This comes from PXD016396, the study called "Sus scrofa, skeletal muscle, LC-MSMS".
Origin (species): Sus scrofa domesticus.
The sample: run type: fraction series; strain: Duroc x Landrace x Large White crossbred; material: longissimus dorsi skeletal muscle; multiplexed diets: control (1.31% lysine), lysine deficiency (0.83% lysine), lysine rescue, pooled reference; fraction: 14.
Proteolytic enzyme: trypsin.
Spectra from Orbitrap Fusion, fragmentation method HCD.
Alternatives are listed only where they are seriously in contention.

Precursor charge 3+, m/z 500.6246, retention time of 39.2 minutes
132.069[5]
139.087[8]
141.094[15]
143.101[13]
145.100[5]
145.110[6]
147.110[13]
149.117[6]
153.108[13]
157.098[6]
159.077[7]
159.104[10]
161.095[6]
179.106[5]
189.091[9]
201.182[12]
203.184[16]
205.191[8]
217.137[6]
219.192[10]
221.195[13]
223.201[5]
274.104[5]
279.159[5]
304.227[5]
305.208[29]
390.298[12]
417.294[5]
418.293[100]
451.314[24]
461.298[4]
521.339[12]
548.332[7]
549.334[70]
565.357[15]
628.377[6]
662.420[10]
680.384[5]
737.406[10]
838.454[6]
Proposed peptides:
1) (itraq8)-IMITGDNK(itraq8) (prob. 0.99)
Modifications: an iTRAQ 8-plex tag on the N-terminus and an iTRAQ 8-plex tag on K8
Precursor mass error: -7.9 ppm
Share of listed intensity explained: 59%
Bonds covered: 7 of 7
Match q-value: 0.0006
Measured neutral mass: 1498.852 Da
Annotation: {"418.293": "b1", "549.334": "b2", "305.208": "intact tag", "451.314": "y1", "565.357": "y2", "390.298": "a1", "521.339": "a2", "662.420": "b3", "737.406": "y4", "548.332": "y2-17", "159.077": "int(TG)", "838.454": "y5", "274.104": "int(TGD)", "680.384": "y3"}